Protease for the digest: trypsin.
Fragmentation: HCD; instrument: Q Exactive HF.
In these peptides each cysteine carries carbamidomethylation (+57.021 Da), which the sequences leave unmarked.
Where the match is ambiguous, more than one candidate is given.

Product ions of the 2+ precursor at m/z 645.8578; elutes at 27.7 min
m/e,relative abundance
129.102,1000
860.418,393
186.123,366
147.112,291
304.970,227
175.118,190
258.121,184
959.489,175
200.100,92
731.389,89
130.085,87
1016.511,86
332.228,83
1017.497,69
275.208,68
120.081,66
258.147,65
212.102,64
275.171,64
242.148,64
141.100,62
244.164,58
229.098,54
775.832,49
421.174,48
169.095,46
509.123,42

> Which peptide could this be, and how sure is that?
RANEFLEVGKK - 0.99

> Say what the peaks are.
F immonium 120.08, y1-H2O 129.10, y1-NH3 130.09, y1 147.11, y2 275.21, y3 332.23, b6 731.39, b7 860.42, b8 959.49, b9 1016.51

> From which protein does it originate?
Eukaryotic translation initiation factor 3 subunit A (Eif3a, P23116), residues 14 to 24.

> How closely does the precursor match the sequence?
Calculated m/z 645.8619 implies an error of -6.3 ppm.

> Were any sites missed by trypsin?
2 altogether: after R1 and K10.